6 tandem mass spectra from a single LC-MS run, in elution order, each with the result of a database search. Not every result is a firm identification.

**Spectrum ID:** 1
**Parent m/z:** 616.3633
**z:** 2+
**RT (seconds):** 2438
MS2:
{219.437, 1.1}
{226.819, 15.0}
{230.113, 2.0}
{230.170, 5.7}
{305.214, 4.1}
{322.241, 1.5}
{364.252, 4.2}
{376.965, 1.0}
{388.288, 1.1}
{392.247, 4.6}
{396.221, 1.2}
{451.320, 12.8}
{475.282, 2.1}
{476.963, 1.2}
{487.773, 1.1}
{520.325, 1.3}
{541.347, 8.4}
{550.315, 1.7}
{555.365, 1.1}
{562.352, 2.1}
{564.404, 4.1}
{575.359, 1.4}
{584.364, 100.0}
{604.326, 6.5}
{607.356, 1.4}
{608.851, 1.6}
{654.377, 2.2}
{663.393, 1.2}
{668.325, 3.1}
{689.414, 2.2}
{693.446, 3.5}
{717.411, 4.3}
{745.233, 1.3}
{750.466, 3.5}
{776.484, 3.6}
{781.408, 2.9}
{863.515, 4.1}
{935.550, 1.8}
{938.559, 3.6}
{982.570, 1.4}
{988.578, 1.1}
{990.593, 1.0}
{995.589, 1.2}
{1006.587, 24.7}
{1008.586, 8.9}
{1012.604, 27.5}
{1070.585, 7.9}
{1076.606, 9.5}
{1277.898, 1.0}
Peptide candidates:
1. (+42.01)-SNVPVELK(+304.21), less likely
Matched peaks: 305.214 -> tag ion | 451.320 -> y1 | 564.404 -> y2 | 607.356 -> parent-H2O²⁺ | 668.325 -> b6 | 693.446 -> y3 | 781.408 -> b7

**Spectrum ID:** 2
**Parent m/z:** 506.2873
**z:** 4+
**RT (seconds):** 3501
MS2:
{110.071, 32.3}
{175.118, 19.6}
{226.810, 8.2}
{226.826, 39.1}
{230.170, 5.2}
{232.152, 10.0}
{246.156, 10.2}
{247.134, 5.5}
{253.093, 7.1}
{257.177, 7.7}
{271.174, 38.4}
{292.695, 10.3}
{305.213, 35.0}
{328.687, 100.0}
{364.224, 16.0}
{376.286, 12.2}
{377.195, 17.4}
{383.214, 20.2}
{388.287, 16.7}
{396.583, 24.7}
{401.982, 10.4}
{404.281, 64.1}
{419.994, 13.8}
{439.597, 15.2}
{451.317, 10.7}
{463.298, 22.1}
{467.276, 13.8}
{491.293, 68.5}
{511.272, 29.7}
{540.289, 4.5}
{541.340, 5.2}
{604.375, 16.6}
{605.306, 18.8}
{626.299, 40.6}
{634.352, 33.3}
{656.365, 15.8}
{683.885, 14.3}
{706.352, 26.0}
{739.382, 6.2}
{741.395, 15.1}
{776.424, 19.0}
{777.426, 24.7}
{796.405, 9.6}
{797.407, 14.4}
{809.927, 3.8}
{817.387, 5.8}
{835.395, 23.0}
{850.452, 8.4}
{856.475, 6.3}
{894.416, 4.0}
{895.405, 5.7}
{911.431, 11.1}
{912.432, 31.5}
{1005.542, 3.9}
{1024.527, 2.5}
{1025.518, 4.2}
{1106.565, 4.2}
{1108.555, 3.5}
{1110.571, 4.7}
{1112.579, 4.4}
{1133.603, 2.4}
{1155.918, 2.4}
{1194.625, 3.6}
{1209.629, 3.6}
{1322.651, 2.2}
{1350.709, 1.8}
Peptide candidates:
1. (+304.21)-VHDVK(+304.21)ETVEAMR, almost certain
Matched peaks: 110.071 -> Imm-H | 175.118 -> y1 | 253.093 -> HD internal | 271.174 -> b2²⁺ | 305.213 -> tag ion | 328.687 -> b3²⁺ | 376.286 -> a1 | 377.195 -> y3 | 396.583 -> b5³⁺ | 404.281 -> b1 | 439.597 -> b6³⁺ | 540.289 -> y11³⁺ | 541.340 -> b2 | 605.306 -> y5 | 634.352 -> y8²⁺ | 656.365 -> b3 | 683.885 -> y9²⁺ | 706.352 -> y6 | 741.395 -> y10²⁺ | 809.927 -> y11²⁺ | 817.387 -> y7-H2O | 835.395 -> y7

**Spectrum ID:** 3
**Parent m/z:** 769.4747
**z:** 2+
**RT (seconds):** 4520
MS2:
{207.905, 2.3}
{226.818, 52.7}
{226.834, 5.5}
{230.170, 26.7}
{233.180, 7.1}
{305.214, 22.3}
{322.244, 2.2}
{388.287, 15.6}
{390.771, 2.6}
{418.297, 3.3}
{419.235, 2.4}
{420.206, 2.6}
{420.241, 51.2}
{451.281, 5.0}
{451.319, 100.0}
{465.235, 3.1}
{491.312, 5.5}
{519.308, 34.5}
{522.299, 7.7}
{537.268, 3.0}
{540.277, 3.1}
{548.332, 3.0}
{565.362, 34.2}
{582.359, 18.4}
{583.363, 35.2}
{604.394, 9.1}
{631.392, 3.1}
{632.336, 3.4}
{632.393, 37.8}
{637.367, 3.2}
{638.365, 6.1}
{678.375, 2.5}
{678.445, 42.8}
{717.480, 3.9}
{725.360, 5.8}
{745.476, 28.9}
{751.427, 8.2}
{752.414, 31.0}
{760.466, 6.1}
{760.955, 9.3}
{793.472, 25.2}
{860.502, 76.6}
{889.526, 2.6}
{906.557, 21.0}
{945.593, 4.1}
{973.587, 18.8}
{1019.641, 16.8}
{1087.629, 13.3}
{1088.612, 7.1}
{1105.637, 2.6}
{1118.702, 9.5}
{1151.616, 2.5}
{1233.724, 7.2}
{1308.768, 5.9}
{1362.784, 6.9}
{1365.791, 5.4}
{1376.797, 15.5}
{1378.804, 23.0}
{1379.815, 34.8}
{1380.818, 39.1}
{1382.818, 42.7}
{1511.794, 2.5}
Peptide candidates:
1. (+304.21)-DVLLDINK(+304.21), almost certain
Matched peaks: 305.214 -> tag ion | 420.241 -> b1 | 451.319 -> y1 | 491.312 -> a2 | 519.308 -> b2 | 548.332 -> y2-NH3 | 565.362 -> y2 | 604.394 -> a3 | 632.393 -> b3 | 678.445 -> y3 | 717.480 -> a4 | 745.476 -> b4 | 760.466 -> parent-H2O²⁺ | 760.955 -> parent-NH3²⁺ | 793.472 -> y4 | 860.502 -> b5 | 889.526 -> y5-NH3 | 906.557 -> y5 | 945.593 -> a6 | 973.587 -> b6 | 1019.641 -> y6 | 1087.629 -> b7 | 1118.702 -> y7

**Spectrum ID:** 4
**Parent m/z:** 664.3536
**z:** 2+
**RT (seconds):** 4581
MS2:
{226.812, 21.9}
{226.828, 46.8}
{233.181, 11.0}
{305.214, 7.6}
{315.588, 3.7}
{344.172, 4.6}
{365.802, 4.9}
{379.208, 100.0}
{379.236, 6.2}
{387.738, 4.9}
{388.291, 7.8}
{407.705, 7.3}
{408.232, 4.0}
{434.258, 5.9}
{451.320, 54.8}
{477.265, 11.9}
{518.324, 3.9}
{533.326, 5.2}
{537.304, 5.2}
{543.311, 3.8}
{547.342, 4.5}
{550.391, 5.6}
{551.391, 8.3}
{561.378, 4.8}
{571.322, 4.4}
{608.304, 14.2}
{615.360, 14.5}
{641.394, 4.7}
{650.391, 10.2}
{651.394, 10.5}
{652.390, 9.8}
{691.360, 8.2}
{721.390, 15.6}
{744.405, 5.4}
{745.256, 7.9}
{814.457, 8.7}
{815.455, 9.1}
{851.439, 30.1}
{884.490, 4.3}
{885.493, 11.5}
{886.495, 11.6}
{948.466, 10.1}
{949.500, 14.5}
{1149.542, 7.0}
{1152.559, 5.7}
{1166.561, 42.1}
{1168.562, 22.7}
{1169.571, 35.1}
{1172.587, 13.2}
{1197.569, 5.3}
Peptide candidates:
1. (+304.21)-GDMLLDGFR, about even
Matched peaks: 305.214 -> tag ion | 379.208 -> y3 | 477.265 -> b2 | 608.304 -> b3 | 721.390 -> b4 | 851.439 -> y7 | 948.466 -> y8-H2O | 949.500 -> b6

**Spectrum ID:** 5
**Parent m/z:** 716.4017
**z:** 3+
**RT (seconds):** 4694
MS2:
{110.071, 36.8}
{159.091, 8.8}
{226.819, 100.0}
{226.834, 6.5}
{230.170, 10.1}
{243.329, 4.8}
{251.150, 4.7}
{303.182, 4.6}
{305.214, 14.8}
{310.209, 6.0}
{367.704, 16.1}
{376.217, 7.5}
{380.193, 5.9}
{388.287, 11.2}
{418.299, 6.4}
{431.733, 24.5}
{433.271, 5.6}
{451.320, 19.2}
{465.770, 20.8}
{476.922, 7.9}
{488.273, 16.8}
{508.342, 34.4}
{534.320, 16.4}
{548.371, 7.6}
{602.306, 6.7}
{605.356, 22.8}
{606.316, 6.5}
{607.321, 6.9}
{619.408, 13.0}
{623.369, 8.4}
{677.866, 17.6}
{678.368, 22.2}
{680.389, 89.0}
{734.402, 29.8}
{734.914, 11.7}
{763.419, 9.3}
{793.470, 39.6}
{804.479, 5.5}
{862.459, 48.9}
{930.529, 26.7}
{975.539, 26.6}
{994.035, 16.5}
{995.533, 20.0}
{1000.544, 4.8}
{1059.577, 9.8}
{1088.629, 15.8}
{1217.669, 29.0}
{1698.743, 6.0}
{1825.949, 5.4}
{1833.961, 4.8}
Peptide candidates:
1. (+304.21)-DFLLHAFDPHQAK(+304.21), about even
Matched peaks: 110.071 -> Imm-H | 305.214 -> tag ion | 451.320 -> y1 | 465.770 -> b5²⁺ | 677.866 -> y9²⁺ | 678.368 -> y9²⁺ isotope | 680.389 -> b3 | 734.402 -> y10²⁺ | 793.470 -> b4 | 930.529 -> b5 | 1217.669 -> y8

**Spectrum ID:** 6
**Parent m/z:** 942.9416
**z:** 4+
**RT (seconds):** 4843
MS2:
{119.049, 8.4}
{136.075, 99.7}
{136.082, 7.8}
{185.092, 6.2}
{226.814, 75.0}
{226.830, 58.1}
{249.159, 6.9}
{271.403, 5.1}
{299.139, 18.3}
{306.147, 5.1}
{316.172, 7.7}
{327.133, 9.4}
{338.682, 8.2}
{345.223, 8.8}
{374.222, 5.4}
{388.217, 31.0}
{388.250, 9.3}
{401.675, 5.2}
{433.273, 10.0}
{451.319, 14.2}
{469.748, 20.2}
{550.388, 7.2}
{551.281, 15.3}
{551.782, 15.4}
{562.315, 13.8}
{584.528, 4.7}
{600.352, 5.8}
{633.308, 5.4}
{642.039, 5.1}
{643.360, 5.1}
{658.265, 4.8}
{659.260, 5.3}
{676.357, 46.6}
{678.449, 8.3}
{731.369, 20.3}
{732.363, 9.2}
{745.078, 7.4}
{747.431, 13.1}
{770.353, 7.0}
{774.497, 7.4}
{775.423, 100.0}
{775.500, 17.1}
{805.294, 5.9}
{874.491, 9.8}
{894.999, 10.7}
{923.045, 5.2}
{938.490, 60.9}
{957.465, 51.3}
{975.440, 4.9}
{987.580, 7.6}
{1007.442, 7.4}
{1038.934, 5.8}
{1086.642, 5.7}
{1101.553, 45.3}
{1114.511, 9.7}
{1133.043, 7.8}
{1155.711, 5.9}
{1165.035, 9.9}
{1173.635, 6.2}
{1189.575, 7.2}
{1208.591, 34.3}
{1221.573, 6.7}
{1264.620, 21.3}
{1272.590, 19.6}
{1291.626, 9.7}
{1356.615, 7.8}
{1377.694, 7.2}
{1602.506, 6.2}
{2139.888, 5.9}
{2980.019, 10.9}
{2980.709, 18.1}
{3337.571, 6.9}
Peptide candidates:
1. (+304.21)-QENVYYYITTLNENYHM(+15.99)PAM(+15.99)PEGAEEGIR, highly likely
Matched peaks: 136.075 -> Imm-Y | 299.139 -> YY-CO internal | 327.133 -> YY internal | 345.223 -> y3 | 433.273 -> b1 | 562.315 -> b2 | 676.357 -> b3 | 731.369 -> y7 | 747.431 -> a4 | 775.423 -> b4 | 938.490 -> b5 | 957.465 -> y9 | 1038.934 -> y18²⁺ | 1101.553 -> b6 | 1208.591 -> y12-CH4SO | 1264.620 -> b7 | 1272.590 -> y12 | 1377.694 -> b8

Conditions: Protease for the digest: trypsin. Which instrument? Orbitrap Fusion Lumos.